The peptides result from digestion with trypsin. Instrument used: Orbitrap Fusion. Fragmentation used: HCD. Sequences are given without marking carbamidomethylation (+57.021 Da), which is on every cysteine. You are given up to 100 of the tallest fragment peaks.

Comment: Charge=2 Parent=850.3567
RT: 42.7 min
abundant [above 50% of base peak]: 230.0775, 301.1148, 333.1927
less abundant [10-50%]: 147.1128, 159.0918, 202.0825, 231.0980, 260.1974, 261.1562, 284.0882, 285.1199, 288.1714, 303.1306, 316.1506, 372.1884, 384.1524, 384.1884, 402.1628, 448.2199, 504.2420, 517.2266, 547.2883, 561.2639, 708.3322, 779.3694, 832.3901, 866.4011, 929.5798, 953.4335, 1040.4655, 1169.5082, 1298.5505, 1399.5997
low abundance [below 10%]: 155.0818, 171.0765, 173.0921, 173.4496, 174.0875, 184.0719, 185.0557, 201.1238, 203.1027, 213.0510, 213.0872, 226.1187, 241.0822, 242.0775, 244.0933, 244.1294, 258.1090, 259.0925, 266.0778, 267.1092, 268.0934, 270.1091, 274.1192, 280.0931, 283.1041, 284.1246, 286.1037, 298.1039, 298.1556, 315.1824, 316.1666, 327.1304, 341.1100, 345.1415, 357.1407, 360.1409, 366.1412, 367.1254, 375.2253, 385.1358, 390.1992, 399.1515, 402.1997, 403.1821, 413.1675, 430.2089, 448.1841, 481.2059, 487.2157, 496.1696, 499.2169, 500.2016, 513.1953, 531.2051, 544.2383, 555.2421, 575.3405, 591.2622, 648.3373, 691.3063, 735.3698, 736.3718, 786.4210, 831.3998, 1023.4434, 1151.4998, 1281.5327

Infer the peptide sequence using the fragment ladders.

The precursor at m/z 850.3567, charge 2+, has a neutral mass of 1698.699 Da.

y series read C-terminus first; origin at water plus a proton (19.018):
y1 147.1128: +128.0950 = K
y2 261.1562: +114.0434 = N
y3 390.1992: +129.0430 = E
y4 504.2420: +114.0428 = N
y5 561.2639: +57.0219 = G
y6 708.3322: +147.0683 = F
y7 779.3694: +71.0372 = A
y8 866.4011: +87.0317 = S
y9 953.4335: +87.0324 = S
y10 1040.4655: +87.0320 = S
y11 1169.5082: +129.0427 = E
y12 1298.5505: +129.0423 = E
y13 1399.5997: +101.0492 = T
End of the y ladder to MH+: 300.11 = possibly H + Y, or N + W (order not shown)

The b series goes from the N-terminus, and its starting value is a proton (1.007):
b2 230.0775: +229.0702 = possibly D + N (order not shown)
b3 301.1148: +71.0373 = A
b4 402.1628: +101.0480 = T
b5 531.2051: +129.0423 = E

What the steps support is (229.0702 Da)ATEESSSAFGNENK; they leave the rest open.

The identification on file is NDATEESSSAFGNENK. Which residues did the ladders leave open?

ND accounts for the 229.0702 gap (calc. 229.070).
Whole peptide: calculated 1698.697 Da, measured 1698.699.

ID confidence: firm
Identified fragments: b2 at 230.0775, b3 at 301.1148, y5 at 561.2639, a2 at 202.0825, y10 at 1040.4655, y6 at 708.3322, y11 at 1169.5082, y7 at 779.3694, y8 at 866.4011, y9 at 953.4335, b4-H2O at 384.1524, y1 at 147.1128, y2 at 261.1562, b3-NH3 at 284.0882, y12 at 1298.5505, y13 at 1399.5997, b4 at 402.1628, internal TE at 231.0980, y4 at 504.2420, y3-H2O at 372.1884, b5-H2O at 513.1953, y3 at 390.1992, y11-H2O at 1151.4998, internal NE at 244.0933, internal TEE at 360.1409, internal EE at 259.0925, y6-NH3 at 691.3063, b4-NH3 at 385.1358, y10-NH3 at 1023.4434, b2-NH3 at 213.0510, internal TE-CO at 203.1027, y2-NH3 at 244.1294, b3-H2O at 283.1041, internal AT at 173.0921, y5-NH3 at 544.2383, b5 at 531.2051, y12-NH3 at 1281.5327, internal TE-H2O at 213.0872, internal FGNE at 448.1841, internal AT-H2O at 155.0818, internal EE-H2O at 241.0822, y4-NH3 at 487.2157